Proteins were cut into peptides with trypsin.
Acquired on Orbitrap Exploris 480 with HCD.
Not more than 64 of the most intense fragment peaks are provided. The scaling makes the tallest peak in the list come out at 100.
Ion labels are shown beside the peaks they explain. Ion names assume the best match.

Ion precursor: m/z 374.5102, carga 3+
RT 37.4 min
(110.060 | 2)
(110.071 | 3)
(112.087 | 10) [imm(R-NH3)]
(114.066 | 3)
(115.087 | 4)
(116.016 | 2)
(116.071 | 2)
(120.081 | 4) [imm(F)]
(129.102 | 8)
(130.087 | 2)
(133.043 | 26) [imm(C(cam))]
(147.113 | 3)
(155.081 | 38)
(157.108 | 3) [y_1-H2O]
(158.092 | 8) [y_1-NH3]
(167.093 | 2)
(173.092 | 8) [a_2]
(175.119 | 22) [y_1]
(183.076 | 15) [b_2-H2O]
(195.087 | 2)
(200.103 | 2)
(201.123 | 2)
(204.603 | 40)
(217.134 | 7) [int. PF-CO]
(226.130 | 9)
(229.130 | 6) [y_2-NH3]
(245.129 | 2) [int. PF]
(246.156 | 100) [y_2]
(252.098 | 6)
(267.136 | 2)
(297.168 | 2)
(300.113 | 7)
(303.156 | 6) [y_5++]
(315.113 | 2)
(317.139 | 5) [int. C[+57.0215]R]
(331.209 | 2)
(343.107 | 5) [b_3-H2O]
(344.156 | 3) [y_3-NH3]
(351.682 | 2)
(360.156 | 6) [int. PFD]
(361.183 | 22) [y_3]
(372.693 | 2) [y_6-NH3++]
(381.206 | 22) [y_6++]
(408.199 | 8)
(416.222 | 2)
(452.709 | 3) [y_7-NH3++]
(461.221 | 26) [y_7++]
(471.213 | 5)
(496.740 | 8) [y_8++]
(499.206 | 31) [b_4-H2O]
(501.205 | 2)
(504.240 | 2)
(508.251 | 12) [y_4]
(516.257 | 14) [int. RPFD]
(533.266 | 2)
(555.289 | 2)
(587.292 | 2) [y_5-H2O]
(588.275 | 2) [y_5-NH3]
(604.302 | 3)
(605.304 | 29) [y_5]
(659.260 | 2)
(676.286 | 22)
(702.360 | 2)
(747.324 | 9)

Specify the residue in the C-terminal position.
That is arginine (R).

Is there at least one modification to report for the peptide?
Yes, the peptide bears carbamidomethylation on C3.

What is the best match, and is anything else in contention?
EAC[+57.0215]RPFDAR (confidence 0.99)

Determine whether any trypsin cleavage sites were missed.
None.

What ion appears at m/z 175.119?
The ion observed at m/z 175.119 is y_1. It represents the last residue (R), charge 1+.

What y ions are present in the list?
y1, y2, y3, y4, y5, y6, y7 and y8.

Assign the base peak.
The identity of the m/z 246.156 peak is y_2: the last 2 residues (AR), charge 1+.